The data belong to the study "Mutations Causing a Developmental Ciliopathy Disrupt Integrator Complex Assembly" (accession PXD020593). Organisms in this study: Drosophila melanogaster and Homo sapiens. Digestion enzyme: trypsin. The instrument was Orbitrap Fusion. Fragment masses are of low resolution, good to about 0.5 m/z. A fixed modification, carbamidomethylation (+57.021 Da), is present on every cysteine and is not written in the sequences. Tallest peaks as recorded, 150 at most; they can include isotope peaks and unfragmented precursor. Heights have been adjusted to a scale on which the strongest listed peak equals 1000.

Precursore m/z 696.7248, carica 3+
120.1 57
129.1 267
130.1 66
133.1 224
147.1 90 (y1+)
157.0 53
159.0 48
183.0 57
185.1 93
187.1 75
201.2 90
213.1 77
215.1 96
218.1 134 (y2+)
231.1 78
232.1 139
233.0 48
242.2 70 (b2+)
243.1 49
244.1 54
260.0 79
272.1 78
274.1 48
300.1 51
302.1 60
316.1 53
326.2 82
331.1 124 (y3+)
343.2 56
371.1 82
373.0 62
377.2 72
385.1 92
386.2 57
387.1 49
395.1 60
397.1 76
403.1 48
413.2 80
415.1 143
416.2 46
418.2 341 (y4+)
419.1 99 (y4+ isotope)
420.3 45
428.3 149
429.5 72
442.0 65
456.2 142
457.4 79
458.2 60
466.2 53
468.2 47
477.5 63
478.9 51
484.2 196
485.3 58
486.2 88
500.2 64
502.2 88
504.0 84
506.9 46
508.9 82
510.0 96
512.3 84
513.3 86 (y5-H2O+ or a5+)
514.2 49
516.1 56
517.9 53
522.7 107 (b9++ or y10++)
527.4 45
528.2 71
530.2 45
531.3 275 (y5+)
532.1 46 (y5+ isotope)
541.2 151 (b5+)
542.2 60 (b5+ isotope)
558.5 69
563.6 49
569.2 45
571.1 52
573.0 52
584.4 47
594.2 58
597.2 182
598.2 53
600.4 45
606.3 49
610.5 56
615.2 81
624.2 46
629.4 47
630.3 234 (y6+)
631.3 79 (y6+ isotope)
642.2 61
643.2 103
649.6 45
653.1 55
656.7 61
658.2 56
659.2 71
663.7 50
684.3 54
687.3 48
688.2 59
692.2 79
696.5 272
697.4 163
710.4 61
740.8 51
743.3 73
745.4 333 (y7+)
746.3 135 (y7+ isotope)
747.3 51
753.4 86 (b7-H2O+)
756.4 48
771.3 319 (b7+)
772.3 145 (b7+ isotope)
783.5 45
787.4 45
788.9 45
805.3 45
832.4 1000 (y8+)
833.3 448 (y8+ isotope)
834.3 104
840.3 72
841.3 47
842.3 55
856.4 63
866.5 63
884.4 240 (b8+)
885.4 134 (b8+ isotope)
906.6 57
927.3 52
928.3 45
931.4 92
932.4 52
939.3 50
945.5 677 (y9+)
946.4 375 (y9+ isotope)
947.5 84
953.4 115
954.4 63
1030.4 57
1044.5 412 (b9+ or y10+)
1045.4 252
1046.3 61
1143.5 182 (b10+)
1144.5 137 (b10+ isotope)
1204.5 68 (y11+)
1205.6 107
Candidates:
- LKDALTEICVLSDVISIAK 99%
Theoretical neutral mass: 2087.1548 Da
Cleavages seen: 13 of 18
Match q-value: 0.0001
Protein match: Mediator of RNA polymerase II transcription subunit 17 (MED17, Q9VEC1)
Location: 89-107
Observed mass: 2087.153 Da
Order not fixed by the main ion series: L1-K2, D3-L5, T6-E7, C9-V10